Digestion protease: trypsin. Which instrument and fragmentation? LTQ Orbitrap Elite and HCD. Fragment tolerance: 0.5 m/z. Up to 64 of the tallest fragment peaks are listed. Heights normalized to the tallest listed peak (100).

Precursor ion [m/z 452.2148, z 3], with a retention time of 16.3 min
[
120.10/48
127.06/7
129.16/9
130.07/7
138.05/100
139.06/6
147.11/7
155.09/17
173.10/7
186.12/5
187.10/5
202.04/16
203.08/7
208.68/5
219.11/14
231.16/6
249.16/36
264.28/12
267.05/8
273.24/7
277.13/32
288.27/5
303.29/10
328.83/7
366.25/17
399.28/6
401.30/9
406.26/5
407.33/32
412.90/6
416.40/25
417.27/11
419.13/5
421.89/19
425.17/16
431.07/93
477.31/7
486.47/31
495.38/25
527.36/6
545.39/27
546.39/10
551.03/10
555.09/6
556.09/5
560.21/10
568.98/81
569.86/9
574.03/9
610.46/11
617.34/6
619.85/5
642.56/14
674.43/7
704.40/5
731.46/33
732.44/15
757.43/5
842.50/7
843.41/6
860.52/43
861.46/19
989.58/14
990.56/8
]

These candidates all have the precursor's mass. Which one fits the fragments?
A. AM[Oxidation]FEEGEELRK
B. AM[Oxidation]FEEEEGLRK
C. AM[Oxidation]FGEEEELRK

A fits best.

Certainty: 99%
Ion assignments: {"F immonium": 120.10, "y_1-H2O": 129.16, "y_1": 147.11, "y_3²⁺": 208.68, "b_2": 219.11, "y_4²⁺": 273.24, "y_2": 303.29, "y_5-H2O²⁺": 328.83, "b_3 or y_6²⁺": 366.25, "y_3-NH3": 399.28, "y_3": 416.40, "y_7-H2O²⁺": 421.89, "y_7²⁺": 431.07, "b_4-H2O": 477.31, "y_8-H2O²⁺": 486.47, "y_8²⁺ or b_4": 495.38, "y_4-H2O": 527.36, "y_4": 545.39, "y_4 13C": 546.39, "y_9²⁺": 568.98, "y_10²⁺": 642.56, "y_5": 674.43, "y_6": 731.46, "y_6 13C": 732.44, "y_7-H2O": 842.50, "y_7": 860.52, "y_7 13C": 861.46, "y_8": 989.58, "y_8 13C": 990.56}